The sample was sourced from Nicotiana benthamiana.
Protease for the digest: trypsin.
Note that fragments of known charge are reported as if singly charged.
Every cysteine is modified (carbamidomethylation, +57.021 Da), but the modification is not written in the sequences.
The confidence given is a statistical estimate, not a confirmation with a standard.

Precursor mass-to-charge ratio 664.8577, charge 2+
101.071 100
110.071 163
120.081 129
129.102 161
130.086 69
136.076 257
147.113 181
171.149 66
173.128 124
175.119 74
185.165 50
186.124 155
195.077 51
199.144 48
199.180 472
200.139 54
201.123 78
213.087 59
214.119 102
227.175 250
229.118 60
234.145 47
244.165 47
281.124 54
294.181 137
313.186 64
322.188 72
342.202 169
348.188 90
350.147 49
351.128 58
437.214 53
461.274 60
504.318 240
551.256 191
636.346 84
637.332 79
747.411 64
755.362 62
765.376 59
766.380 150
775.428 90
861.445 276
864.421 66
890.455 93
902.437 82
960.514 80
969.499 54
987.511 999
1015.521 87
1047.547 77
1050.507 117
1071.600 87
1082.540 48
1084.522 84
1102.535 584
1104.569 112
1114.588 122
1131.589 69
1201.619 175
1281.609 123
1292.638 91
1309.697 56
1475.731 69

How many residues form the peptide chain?
Its length is 12 residues.

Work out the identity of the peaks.
y1 +K at 147.113 | y2 +S at 234.145 | y3 +N at 348.188 | y4 +I at 461.274 | y7 +SNL at 775.428 | y8 +D at 890.455 | y9 +P at 987.511 | y10 +D at 1102.535 | b2 +LL at 227.175 | b3 +D at 342.202 | b7 at 755.362 | y1-H2O at 129.102 | y1-NH3 at 130.086 | y8-NH3++ at 437.214 | y9-H2O at 969.499 | y10-H2O at 1084.522 | a2 at 199.180 | int LD-CO at 201.123 | int DP at 213.087 | int LD at 229.118

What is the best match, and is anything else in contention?
LLDPDSNLINSK (near certain)

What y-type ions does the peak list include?
y1, y2, y3, y4, y7, y8, y9 and y10.

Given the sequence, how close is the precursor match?
Taking 664.8564 as the calculated m/z, the error equals +1.9 ppm.

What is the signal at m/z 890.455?
The ion y8 accounts for m/z 890.455: the last 8 residues (DSNLINSK), charge 1+.